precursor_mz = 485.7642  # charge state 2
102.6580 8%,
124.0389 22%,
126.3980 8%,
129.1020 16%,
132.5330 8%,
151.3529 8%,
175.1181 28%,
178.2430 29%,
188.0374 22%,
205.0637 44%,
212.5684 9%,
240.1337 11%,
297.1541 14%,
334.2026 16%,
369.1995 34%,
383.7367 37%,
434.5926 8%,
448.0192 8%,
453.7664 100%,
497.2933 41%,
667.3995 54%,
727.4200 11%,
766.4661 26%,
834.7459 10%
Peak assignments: y_1 +R 175.1181, y_3 +GH 369.1995, y_4 +K 497.2933, y_6 +GI 667.3995, y_6++ 334.2026, y_7 +V 766.4661, y_7++ 383.7367, b_2 +GM(ox) 205.0637, b_3-CH4SO 240.1337, b_4-CH4SO 297.1541, precursor-CH4SO++ 453.7664
Peptide call: GM(ox)VGIKGHR (99%)
PTMs: oxidation on M2 | Elemental formula: C40H71N15O11S | Precursor error: -4.1 ppm | Explained intensity: 71% | Bond coverage: 5 of 8 | Source protein: Phosphoserine aminotransferase (serC, A0A2D3L5L3) | Position in protein: 316-324 | Species: Prevotella intermedia | Order taken from the database: G1-M2, G4-I5, G7-H8

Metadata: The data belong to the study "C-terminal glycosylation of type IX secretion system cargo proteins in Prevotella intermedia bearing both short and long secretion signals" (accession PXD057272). The sample analysed here came from Prevotella intermedia ATCC 25611 = DSM 20706. Sample conditions: strain: ATCC 25611; medium: brain-heart infusion and tryptic soy broth with hemin, vitamin K and cysteine; time: 24 h growth. Proteins were proteolysed with trypsin. Fragmentation by HCD; spectra measured on Orbitrap Fusion Lumos.